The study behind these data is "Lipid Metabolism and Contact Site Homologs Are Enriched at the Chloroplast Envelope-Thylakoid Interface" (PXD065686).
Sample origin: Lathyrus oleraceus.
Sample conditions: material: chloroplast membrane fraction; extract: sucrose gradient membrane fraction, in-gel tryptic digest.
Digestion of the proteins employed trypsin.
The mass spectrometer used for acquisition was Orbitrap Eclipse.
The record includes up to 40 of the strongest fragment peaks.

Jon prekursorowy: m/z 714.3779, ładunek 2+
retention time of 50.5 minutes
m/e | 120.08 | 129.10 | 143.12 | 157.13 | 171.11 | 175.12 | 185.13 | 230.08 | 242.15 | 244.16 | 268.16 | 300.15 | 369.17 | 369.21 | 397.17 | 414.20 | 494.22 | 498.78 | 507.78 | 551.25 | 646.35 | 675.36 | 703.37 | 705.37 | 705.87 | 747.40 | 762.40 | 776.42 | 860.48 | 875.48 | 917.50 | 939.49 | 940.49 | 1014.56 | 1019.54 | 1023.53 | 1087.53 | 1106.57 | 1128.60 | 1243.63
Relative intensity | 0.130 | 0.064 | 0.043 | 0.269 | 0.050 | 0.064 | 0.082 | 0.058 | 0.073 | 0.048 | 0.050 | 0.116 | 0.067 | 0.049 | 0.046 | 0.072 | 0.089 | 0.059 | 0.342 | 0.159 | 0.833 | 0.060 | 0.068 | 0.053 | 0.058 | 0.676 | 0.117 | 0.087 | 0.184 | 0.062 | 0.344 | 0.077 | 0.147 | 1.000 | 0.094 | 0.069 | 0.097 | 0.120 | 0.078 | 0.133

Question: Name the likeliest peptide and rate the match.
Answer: AIDNPGLTPSSSLR
ID confidence: 99%

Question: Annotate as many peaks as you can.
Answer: int. GL-CO (143.12); a2 (157.13); int. GL (171.11); y1 (175.12); b2 (185.13); int. DN (230.08); int. PGL (268.16); b3 (300.15); int. PGLT (369.21); b4-NH3 (397.17); b4 (414.20); b5-NH3 (494.22); y10-H2O++ (498.78); y10++ (507.78); b6-NH3 (551.25); y6 (646.35); prec-H2O++ (705.37); prec-NH3++ (705.87); y7 (747.40); y8 (860.48); y9 (917.50); y10 (1014.56); y11 (1128.60); y12 (1243.63)

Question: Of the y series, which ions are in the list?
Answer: y1, y6, y7, y8, y9, y10, y11 and y12.

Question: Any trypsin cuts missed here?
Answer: There are none.

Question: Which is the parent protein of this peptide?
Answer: Condensation domain-containing protein (KIW84_062241, A0A9D4W5W9, Pisum sativum), residues 360 to 373.